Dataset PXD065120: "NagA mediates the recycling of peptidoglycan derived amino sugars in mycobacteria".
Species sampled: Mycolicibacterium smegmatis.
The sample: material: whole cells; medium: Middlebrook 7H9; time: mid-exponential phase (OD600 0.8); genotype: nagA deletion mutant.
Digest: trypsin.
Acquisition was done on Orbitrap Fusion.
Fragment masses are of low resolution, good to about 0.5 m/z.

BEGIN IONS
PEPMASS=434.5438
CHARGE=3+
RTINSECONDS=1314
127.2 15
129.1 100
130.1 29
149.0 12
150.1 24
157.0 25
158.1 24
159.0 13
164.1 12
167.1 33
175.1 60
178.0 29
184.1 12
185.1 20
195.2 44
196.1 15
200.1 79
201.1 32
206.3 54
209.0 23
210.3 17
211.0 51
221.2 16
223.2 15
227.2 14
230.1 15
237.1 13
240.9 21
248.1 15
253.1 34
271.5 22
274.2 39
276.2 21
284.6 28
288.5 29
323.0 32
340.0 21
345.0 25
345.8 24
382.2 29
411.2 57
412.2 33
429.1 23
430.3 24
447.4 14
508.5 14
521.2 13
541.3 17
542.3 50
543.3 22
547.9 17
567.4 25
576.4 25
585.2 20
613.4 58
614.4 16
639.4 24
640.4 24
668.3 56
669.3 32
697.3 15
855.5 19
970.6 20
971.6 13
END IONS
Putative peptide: GHHDELAMHVR - 99%
Modifications: none
Monoisotopic mass: 1300.6095 Da
Precursor mass error: +0.1 ppm
Cleavages seen: 9 of 10
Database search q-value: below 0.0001
Assignments: a2 = 167.1 | y1 = 175.1 | b2 = 195.2 | y3 2+ = 206.3 | y2 = 274.2 | y3 = 411.2 | b4 = 447.4 | y4 = 542.3 | y4 M+1 = 543.3 | b5 = 576.4 | y5 = 613.4 | y5 M+1 = 614.4 | y7 = 855.5 | y8 = 970.6 | y8 M+1 = 971.6